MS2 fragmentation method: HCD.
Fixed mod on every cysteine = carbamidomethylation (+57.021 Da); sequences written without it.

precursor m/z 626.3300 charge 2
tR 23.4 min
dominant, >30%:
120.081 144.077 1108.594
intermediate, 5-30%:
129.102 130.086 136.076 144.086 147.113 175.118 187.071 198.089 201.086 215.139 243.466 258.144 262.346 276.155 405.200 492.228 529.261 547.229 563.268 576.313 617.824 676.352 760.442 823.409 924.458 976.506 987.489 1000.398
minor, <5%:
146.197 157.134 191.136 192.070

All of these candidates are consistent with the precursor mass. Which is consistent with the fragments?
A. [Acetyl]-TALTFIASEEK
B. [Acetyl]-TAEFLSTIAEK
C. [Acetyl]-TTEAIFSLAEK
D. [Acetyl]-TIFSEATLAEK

A, i.e. [Acetyl]-TALTFIASEEK. b and y ion matches: 11 for A, 4 for B, 4 for C and 4 for D.

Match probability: 99%
Explained peaks: 147.113 [y1] | 276.155 [y2] | 405.200 [y3] | 492.228 [y4] | 563.268 [y5] | 676.352 [y6] | 823.409 [y7] | 924.458 [y8] | 1108.594 [y10] | 576.313 [b5] | 976.506 [b9] | 129.102 [y1-H2O] | 130.086 [y1-NH3] | 258.144 [y2-H2O] | 617.824 [precursor-NH3²⁺] | 215.139 [int LT] | 120.081 [imm F]